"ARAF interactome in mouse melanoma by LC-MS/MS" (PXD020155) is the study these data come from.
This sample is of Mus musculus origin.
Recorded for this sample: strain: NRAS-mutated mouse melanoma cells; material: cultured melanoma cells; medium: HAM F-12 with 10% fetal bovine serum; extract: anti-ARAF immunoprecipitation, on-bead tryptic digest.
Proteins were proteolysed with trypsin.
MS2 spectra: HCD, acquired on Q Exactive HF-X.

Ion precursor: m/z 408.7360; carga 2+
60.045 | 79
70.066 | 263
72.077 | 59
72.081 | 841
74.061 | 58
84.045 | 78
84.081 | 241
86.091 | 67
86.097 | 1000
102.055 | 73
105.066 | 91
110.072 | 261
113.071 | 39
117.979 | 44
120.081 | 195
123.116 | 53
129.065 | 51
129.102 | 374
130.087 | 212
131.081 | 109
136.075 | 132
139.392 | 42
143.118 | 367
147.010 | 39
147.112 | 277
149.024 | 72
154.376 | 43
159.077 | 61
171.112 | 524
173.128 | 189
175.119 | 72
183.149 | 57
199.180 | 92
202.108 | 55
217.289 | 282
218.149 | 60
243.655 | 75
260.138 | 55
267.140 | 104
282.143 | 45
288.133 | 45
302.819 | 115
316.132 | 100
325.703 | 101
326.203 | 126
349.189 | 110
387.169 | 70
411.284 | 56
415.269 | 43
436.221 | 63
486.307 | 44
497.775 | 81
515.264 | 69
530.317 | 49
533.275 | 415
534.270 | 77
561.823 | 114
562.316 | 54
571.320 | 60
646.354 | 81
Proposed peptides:
  VALPSMAK | 0.99
PTMs: none; Calculated mass: 815.4575 Da; Bonds covered: 6 of 7; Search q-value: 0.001; From protein: Putative gag-pol protein (gag-pol, A0A346I7J8); Order taken from the database: V1-A2
Interpreted peaks: {"immonium S": 60.045, "immonium P": 70.066, "immonium V": 72.081, "immonium K-NH3": 84.081, "immonium L/I": 86.097, "y1-H2O": 129.102, "y1-NH3": 130.087, "a2": 143.118, "y1": 147.112, "b2": 171.112, "y2": 218.149, "y5^2": 267.140, "internal PSM": 316.132, "y3": 349.189, "internal PSMA": 387.169, "y4": 436.221, "y5-H2O": 515.264, "y5": 533.275, "y6": 646.354}